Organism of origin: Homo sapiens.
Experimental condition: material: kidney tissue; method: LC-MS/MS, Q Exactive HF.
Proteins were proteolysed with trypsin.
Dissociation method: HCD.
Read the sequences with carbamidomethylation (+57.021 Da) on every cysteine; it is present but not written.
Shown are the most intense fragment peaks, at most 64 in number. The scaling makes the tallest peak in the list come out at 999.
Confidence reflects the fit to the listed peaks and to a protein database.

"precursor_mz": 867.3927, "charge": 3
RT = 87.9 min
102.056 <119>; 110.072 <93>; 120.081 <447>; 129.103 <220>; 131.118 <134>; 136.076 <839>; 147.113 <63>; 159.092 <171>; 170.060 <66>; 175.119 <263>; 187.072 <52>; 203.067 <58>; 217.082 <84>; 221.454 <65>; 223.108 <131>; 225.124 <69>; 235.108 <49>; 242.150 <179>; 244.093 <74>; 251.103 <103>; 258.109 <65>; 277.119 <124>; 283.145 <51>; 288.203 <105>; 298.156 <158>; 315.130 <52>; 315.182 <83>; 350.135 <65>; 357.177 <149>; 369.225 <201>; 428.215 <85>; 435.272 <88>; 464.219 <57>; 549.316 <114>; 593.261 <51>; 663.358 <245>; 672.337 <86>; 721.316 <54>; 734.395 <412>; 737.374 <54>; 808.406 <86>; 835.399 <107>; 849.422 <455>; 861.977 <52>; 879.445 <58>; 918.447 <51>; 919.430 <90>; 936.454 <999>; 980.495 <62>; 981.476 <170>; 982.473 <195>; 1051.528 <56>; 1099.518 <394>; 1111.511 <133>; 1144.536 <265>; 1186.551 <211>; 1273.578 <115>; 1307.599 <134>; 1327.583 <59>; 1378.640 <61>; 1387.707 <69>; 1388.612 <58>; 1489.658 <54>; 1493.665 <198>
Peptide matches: {"WKLEDYFETDSSYSDANNFIR": "99%"}
Modified residues: none; Calculated monoisotopic mass: 2599.1503 Da; Cleavages seen: 17 of 20; Source protein: Tyrosine-protein kinase FRK (FRK, P42685); Location: 485-505; Precursor neutral mass: 2599.156 Da; Residues whose order the peaks leave open: W1-K2, L3-D5
Fragment ions: 102.056 [imm(E)], 120.081 [imm(F)], 136.076 [imm(Y)], 159.092 [imm(W)], 175.119 [y1], 187.072 [int(DA)], 203.067 [int(DS)], 217.082 [int(TD)], 223.108 [int(SY-CO)], 251.103 [int(SY)], 277.119 [int(FE)], 288.203 [y2], 298.156 [b2-NH3], 315.182 [b2], 435.272 [y3], 549.316 [y4], 663.358 [y5], 672.337 [b5], 734.395 [y6], 835.399 [b6], 849.422 [y7], 918.447 [y8-H2O], 919.430 [y8-NH3], 936.454 [y8], 982.473 [b7], 1099.518 [y9], 1111.511 [b8], 1186.551 [y10], 1273.578 [y11], 1327.583 [b10], 1388.612 [y12], 1489.658 [y13]